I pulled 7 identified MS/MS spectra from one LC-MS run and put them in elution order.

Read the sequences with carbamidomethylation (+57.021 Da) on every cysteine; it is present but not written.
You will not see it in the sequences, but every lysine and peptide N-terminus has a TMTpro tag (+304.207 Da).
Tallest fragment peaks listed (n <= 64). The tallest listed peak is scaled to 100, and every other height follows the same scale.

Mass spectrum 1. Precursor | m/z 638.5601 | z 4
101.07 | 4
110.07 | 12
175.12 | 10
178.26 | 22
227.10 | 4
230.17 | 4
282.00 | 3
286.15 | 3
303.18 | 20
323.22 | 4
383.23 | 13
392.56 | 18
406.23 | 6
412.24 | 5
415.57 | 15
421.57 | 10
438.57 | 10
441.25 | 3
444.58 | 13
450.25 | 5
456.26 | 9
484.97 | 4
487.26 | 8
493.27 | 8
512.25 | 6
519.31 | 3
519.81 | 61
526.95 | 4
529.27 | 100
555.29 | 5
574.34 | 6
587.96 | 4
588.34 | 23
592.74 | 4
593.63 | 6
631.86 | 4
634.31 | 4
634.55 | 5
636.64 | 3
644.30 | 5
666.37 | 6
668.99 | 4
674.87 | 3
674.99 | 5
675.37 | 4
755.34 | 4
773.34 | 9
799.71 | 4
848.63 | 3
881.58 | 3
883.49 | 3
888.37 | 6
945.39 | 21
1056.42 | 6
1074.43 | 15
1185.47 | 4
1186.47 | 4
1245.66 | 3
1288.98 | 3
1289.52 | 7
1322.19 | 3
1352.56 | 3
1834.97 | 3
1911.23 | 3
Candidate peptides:
* KEGDHSSQEGDEDPEQR (prob. 0.99)
Bond coverage: 12 of 16
Peak identities:
101.07	imm Q
110.07	imm H
175.12	y1
227.10	PE internal
286.15	y2-NH3
303.18	y2
392.56	b5+++
421.57	b6+++
493.27	b8+++
512.25	y4-NH3
519.81	b4++
529.27	y4
555.29	b10+++
588.34	b5++
592.74	y10-H2O++
593.63	b11+++
631.86	b6++
634.31	p-NH3++++
634.55	p-NH3++++ iso1
636.64	b12+++
644.30	y5
666.37	b7-H2O++
674.99	b13+++
675.37	b7++
755.34	y6-H2O
773.34	y6
888.37	y7
945.39	y8
1056.42	y9-H2O
1074.43	y9
1185.47	y10-NH3
1186.47	y10-NH3 iso1
1289.52	y11

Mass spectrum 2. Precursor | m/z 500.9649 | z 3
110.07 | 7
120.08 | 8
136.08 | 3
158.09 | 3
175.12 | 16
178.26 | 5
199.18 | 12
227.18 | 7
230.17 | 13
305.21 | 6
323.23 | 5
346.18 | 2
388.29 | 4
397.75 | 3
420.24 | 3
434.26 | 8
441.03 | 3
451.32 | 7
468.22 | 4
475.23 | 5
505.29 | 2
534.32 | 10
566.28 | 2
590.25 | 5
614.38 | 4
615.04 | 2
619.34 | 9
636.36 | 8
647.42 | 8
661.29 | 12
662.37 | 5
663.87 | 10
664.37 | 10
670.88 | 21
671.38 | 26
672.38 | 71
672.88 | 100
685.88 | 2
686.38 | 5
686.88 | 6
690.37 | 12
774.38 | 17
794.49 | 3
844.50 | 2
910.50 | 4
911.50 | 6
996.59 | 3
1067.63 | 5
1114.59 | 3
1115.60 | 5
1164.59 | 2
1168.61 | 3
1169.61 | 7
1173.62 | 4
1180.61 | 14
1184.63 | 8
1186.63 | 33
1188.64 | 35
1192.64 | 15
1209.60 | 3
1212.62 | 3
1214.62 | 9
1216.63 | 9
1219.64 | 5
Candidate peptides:
* EAGGAFGKR (prob. 0.90)
Bond coverage: 5 of 8
Peak identities:
120.08	imm F
158.09	y1-NH3
175.12	y1
305.21	whole tag
397.75	y4-NH3++
434.26	b1
505.29	b2
534.32	y8++
619.34	b4
647.42	y3-NH3
690.37	b5
794.49	y4-NH3
996.59	y7
1067.63	y8

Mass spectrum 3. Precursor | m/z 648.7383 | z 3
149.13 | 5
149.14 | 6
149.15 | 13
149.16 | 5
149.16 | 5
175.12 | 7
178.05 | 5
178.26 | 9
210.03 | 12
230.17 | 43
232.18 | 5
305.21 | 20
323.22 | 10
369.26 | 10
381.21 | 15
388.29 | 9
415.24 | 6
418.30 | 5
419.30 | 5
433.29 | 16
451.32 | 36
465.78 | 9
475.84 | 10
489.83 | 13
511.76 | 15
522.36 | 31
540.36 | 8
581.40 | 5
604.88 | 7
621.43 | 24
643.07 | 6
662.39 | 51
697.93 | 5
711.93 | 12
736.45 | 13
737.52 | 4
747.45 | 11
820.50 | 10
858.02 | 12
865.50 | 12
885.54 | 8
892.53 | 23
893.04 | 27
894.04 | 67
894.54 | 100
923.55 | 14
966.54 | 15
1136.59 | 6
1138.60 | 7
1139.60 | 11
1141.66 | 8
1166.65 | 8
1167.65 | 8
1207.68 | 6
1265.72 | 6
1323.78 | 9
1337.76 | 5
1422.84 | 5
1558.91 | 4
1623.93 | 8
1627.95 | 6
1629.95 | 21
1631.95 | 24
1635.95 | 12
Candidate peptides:
* KQLTEDVAK (prob. 0.99)
Bond coverage: 8 of 8
Peak identities:
305.21	whole tag
369.26	b1++
433.29	b2++
451.32	y1
489.83	b3++
522.36	y2
540.36	b4++
604.88	b5++
621.43	y3
662.39	b6++
711.93	b7++
736.45	y4
737.52	b1
747.45	b8++
865.50	y5
966.54	y6
1207.68	y8
1323.78	b6
1422.84	b7

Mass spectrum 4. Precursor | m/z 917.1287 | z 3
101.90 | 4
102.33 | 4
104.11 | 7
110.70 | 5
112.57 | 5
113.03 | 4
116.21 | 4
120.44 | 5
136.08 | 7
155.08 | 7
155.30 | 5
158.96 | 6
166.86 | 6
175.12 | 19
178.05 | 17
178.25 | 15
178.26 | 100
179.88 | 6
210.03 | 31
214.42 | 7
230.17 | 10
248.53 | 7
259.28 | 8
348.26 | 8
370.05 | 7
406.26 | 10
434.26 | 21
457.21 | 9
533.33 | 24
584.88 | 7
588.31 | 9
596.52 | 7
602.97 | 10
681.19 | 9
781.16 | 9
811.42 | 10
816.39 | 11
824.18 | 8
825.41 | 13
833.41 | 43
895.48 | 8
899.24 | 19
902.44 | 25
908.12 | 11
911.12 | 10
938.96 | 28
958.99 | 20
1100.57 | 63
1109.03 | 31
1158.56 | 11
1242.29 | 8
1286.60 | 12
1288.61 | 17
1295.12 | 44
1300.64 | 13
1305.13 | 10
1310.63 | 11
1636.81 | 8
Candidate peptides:
* EVPGADRYQEAEPGIPGSTTSQR (prob. 0.90)
Bond coverage: 8 of 22
Peak identities:
136.08	imm Y
155.08	PG internal
175.12	y1
406.26	a1
434.26	b1
533.33	b2
588.31	b8-NH3++
816.39	y8-NH3
825.41	b12++
833.41	y8
902.44	b14++
911.12	p-H2O+++
938.96	y17++
958.99	b15++
1100.57	y11
1109.03	y21++
1158.56	y22++
1300.64	y13

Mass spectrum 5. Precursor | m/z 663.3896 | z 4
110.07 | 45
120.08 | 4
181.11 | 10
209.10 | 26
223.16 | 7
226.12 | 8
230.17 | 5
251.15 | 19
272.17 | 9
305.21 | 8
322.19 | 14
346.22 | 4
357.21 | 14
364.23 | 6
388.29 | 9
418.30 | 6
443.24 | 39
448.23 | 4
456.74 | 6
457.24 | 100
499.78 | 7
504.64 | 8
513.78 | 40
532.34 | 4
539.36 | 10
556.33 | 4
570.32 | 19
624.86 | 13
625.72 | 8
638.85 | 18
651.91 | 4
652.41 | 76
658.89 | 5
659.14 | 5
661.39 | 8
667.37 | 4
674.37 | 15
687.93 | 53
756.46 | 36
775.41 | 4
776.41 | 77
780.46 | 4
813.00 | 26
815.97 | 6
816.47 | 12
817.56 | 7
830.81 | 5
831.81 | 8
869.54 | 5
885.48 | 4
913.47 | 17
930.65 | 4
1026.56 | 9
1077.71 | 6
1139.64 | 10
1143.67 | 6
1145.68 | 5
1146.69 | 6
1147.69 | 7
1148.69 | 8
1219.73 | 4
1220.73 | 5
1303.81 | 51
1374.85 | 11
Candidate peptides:
* LNEDHLLHAPEFIIKPR (prob. 0.99)
Bond coverage: 13 of 16
Peak identities:
110.07	imm H
120.08	imm F
181.11	HA-CO internal
209.10	HA internal
223.16	HL-CO internal
251.15	HL internal
272.17	y2
305.21	whole tag
322.19	LHA internal
364.23	HLL internal
418.30	b1
448.23	b5-H2O++
457.24	b5++
504.64	y10+++
513.78	b6++
532.34	b2
539.36	y6++
570.32	b7++
625.72	y13+++
638.85	b8++
652.41	y8++
658.89	p-H2O++++
659.14	p-NH3++++
661.39	b3
674.37	b9++
687.93	y9++
756.46	y10++
776.41	b4
813.00	y11++
817.56	y4
869.54	y12++
885.48	a5
913.47	b5
930.65	y5
1026.56	b6
1077.71	y6
1139.64	b7
1303.81	y8
1374.85	y9

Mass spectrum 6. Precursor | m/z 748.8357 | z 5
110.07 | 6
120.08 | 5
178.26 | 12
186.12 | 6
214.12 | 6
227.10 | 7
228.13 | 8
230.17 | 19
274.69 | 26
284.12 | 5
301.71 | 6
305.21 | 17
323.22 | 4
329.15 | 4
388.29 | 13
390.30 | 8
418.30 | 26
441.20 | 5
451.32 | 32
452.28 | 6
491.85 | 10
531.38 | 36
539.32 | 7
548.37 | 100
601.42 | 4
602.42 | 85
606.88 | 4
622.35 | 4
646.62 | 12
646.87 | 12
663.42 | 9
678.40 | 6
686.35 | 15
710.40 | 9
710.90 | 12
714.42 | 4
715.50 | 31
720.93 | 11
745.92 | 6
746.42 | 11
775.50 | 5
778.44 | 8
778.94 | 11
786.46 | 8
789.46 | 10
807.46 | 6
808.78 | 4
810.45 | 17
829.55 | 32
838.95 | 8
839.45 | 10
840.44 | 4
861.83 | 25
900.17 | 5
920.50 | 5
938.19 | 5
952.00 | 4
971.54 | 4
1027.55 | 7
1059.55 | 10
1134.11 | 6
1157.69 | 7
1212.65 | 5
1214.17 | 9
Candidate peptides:
* IIAINVNDPEAEKFHDIDDVKK (prob. 0.99)
Bond coverage: 15 of 21
Peak identities:
110.07	imm H
120.08	imm F
186.12	NV-CO internal
214.12	NV internal
227.10	PE internal
228.13	IN internal
305.21	whole tag
329.15	VND internal
390.30	a1
418.30	b1
451.32	y1
491.85	y3++
531.38	b2
602.42	b3
606.88	y5++
663.42	y6++
715.50	b4
720.93	y7++
786.46	y12+++
789.46	y8++
829.55	b5
861.83	y14+++
900.17	y15+++
938.19	y16+++
1157.69	b8

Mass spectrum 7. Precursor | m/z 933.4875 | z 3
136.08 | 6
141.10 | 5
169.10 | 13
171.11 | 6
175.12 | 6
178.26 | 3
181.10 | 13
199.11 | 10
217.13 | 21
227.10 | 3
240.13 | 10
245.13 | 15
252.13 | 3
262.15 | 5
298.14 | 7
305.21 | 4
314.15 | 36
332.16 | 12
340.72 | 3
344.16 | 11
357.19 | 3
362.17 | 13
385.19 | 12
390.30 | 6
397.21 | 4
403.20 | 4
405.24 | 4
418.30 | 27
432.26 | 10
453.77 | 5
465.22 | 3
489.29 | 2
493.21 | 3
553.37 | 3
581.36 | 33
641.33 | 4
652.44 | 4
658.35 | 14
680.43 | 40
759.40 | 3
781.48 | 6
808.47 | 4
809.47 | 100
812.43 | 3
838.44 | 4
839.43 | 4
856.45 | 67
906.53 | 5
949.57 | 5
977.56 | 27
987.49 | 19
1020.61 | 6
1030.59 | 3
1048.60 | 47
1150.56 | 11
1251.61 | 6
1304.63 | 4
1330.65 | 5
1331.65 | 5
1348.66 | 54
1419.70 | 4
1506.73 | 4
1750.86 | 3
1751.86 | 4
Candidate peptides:
* LYVEPAAPFSAPTYMPTPEAVSR (prob. 0.99)
Bond coverage: 19 of 22
Peak identities:
136.08	imm Y
141.10	PA-CO internal
169.10	PA internal
171.11	AV internal
175.12	y1
181.10	PT-H2O internal
199.11	PT internal
217.13	PF-CO internal
227.10	EP internal
240.13	PAA internal
245.13	PF internal
262.15	y2
298.14	EPA internal
305.21	whole tag
314.15	PFS-H2O internal
332.16	PFS internal
344.16	PTY-H2O internal
362.17	PTY internal
390.30	a1
397.21	VEPA internal
403.20	APFS internal
418.30	b1
432.26	y4
493.21	PTYM internal
553.37	a2
581.36	b2
641.33	y6-NH3
652.44	a3
658.35	y6
680.43	b3
759.40	y7
781.48	a4
809.47	b4
838.44	y8-H2O
839.43	y8-NH3
856.45	y8
906.53	b5
949.57	a6
977.56	b6
987.49	y9
1020.61	a7
1030.59	b7-H2O
1048.60	b7
1150.56	y10
1251.61	y11
1330.65	y12-H2O
1331.65	y12-H2O iso1
1348.66	y12
1419.70	y13
1506.73	y14
1750.86	y16
1751.86	y16 iso1

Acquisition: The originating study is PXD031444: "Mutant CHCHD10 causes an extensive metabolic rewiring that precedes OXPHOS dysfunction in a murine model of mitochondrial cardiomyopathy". Sample source (organism): Mus musculus. Digested with trypsin. Acquired on Orbitrap Fusion Lumos with HCD.